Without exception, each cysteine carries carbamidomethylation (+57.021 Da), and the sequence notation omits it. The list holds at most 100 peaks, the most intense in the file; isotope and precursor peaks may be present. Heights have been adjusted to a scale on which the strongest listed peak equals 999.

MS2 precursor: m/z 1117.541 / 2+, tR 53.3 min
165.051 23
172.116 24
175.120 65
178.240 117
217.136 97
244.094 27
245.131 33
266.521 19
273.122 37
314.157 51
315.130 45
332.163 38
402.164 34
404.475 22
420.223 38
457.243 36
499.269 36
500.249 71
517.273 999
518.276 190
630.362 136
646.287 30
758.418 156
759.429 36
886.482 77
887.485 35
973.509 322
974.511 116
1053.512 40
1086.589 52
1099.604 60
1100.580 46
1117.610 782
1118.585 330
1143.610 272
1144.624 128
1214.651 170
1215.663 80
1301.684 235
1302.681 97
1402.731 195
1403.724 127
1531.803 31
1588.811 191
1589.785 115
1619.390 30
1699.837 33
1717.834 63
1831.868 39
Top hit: MLSANEGETSAGISQGAIPSGTR (0.99)
Modified residues: none
Elemental formula: C90H152N28O36S
Theoretical neutral mass: 2233.0645 Da
Bond coverage: 17 of 22
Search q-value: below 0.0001
Protein's organism: Moorella thermoacetica
Fragment matches:
  175.12 y1
  217.14 a2
  244.09 int NE
  245.13 b2
  273.12 int SAN
  314.16 b3-H2O
  315.13 int ANE
  332.16 b3
  402.16 int SANE
  420.22 y4
  499.27 y5-H2O
  500.25 y5-NH3
  517.27 y5
  518.28 y5 M+1
  630.36 y6
  646.29 b6
  758.42 y8
  886.48 y9
  887.49 y9 M+1
  973.51 y10
  974.51 y10 M+1
  1086.59 y11
  1143.61 y12
  1214.65 y13
  1215.66 y13 M+1
  1301.68 y14
  1302.68 y14 M+1
  1402.73 y15
  1403.72 y15 M+1
  1531.80 y16
  1588.81 y17
  1699.84 y18-H2O
  1717.83 b18
  1831.87 y19

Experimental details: Material from Moorella thermoacetica ATCC 39073 was analysed. Recorded for this sample: strain: ATCC 39073. The proteins had been digested by trypsin. Precursors were fragmented using HCD; instrument: Orbitrap Fusion Lumos.